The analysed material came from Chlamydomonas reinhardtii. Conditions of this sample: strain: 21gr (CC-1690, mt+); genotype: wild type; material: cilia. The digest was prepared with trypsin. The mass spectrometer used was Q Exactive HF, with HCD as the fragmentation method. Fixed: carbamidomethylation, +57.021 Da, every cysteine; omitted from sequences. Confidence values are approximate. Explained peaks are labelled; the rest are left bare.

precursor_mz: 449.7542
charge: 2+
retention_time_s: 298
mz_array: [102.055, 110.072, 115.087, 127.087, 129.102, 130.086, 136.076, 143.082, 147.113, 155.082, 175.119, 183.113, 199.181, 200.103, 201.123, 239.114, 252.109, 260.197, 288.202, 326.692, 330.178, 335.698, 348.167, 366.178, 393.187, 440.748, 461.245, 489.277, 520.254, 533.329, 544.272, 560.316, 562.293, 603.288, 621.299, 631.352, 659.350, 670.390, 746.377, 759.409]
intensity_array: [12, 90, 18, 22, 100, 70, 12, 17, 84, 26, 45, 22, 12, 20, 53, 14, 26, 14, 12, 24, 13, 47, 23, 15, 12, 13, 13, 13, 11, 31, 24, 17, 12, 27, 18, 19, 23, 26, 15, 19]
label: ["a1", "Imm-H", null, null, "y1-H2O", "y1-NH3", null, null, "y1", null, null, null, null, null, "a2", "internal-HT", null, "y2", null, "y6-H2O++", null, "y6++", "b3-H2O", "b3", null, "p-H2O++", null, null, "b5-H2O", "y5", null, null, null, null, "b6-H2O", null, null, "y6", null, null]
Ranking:
- EVHTATIK, probability 0.99
Formula: C39H67N11O13
Precursor mass error: +2.1 ppm
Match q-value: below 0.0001
Protein match: Uncharacterized protein (CHLRE_12g508100v5, A8IK96)
Residues: 155-162
Order taken from the database: E1-V2, T4-T6